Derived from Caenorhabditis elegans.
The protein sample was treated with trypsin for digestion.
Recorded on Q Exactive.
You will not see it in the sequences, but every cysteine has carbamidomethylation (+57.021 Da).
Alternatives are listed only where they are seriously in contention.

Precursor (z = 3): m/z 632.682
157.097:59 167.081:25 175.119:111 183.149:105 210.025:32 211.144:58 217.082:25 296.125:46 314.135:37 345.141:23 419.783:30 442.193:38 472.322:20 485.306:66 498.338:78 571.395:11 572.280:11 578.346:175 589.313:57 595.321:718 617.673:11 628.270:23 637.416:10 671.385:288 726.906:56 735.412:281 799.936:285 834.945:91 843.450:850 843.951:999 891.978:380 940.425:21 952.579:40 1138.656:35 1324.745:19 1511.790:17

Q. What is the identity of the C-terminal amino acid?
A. The residue is arginine (R).

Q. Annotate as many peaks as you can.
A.
175.12,y1 +R
498.34,y4 +PLL
419.78,y7++ +ALR
485.31,y8++ +M
578.35,y9++ +W
671.39,y10++ +W
735.41,y11++ +Q
799.94,y12++ +E
843.45,y13++ +S
891.98,y14++ +P
211.14,b2 +LP
637.42,y5-NH3
952.58,y8-NH3
1138.66,y9-NH3
1324.75,y10-NH3
726.91,y11-NH3++
834.95,y13-NH3++
183.15,a2
217.08,int. SE
296.13,int. PSE-H2O
314.14,int. PSE
345.14,int. SEQ
442.19,int. PSEQ
628.27,int. PSEQW
843.95,y13++ 13C

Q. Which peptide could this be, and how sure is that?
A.
* LPSEQWWMALRPLLR (99%)

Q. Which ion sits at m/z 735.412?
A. m/z: 735.412 | Ion: y11++ | Description: the last 11 residues (QWWMALRPLLR), charge 2+

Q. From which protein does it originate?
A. ATP-dependent 6-phosphofructokinase 1 (pfk-1.1, Q9TZL8), residues 772 to 786.

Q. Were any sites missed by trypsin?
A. The peptide contains none.

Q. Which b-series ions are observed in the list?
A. b2.